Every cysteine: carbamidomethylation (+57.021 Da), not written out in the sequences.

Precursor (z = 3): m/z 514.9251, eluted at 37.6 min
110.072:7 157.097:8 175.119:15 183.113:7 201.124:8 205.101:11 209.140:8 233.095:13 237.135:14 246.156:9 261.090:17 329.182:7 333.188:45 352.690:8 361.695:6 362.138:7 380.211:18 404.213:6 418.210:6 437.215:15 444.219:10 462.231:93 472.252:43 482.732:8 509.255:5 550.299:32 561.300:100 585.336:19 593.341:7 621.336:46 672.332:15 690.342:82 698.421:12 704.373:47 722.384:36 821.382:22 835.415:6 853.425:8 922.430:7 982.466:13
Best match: HVAELATMEVESAR
Estimated confidence: 99%
Chemical formula: C64H107N19O23S
Theoretical neutral mass: 1541.7508 Da
Matched intensity: 84%
Precursor neutral mass: 1541.753 Da
What each peak is: 175.119 (y1) | 246.156 (y2) | 333.188 (y3) | 462.231 (y4) | 561.300 (y5) | 690.342 (y6) | 821.382 (y7) | 922.430 (y8) | 237.135 (b2) | 437.215 (b4) | 550.299 (b5) | 621.336 (b6) | 722.384 (b7) | 361.695 (b7^2+) | 853.425 (b8) | 982.466 (b9) | 444.219 (y4-H2O) | 672.332 (y6-H2O) | 704.373 (b7-H2O) | 352.690 (b7-H2O^2+) | 835.415 (b8-H2O) | 418.210 (b8-H2O^2+) | 482.732 (b9-H2O^2+) | 209.140 (a2) | 593.341 (a6) | 205.101 (int. TM-CO) | 233.095 (int. TM) | 261.090 (int. ME) | 362.138 (int. TME) | 110.072 (Imm-H)

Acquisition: The specimen is from Homo sapiens. The fragments were produced by HCD.